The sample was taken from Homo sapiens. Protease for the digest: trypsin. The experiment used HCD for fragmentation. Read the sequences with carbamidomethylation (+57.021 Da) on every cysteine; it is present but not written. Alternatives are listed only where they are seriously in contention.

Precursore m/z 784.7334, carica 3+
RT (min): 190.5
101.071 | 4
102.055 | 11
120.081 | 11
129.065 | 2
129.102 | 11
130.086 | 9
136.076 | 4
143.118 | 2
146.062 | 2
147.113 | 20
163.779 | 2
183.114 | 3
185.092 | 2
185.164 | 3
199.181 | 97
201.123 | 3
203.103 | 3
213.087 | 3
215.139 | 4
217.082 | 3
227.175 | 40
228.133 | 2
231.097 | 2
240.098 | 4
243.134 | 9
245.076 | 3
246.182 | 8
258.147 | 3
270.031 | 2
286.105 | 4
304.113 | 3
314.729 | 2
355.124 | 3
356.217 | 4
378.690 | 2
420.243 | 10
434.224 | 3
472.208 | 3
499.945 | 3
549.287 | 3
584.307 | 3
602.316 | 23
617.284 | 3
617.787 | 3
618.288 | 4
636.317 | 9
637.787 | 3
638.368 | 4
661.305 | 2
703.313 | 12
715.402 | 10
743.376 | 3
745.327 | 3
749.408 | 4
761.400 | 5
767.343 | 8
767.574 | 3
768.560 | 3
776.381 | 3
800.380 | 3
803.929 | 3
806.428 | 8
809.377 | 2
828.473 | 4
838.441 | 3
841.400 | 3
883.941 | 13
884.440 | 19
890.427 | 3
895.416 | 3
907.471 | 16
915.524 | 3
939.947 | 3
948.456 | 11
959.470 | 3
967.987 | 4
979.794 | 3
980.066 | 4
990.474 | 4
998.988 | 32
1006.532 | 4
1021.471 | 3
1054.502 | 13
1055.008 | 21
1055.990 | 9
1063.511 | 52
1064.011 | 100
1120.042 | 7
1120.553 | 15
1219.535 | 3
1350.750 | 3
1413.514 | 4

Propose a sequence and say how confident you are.
IIETENMMDRIVTGLSESSVK
Certainty: confident

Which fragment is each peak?
y1 +K 147.113; y2 +V 246.182; y4 +SS 420.243; y5 +E 549.287; y6 +S 636.317; y7 +L 749.408; y8 +G 806.428; y9 +T 907.471; y10 +V 1006.532; y12^2 +RI 638.368; y14^2 +MD 761.400; y16^2 +NM 883.941; y17^2 +E 948.456; y18^2 +T 998.988; y19^2 +E 1063.511; y20^2 +I 1120.042; b2 +II 227.175; b3 +E 356.217; b10^2 617.284; y1-18 129.102; y1-17 130.086; y17-17^2 939.947; y18-17^2 990.474; y19-18^2 1054.502; y19-17^2 1055.008; a2 199.181; int VT-18 183.114; int VT 201.123; int ET-28 203.103; int ET-18 213.087; int IE-28 215.139; int SE 217.082; int ET 231.097; int IE 243.134; int SES-18 286.105; int SES 304.113; imm E 102.055; b10^2 13C 617.787; b10^2 13C2 618.288; y16^2 13C 884.440; y19^2 13C 1064.011; y20^2 13C 1120.553

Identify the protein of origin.
Armadillo repeat-containing protein 8 (ARMC8, Q8IUR7), residues 379 to 399.

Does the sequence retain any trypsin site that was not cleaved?
1 missed: after R10.

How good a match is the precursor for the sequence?
The error is +3.0 ppm relative to the theoretical m/z of 784.7310.

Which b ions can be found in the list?
b2, b3 and b10.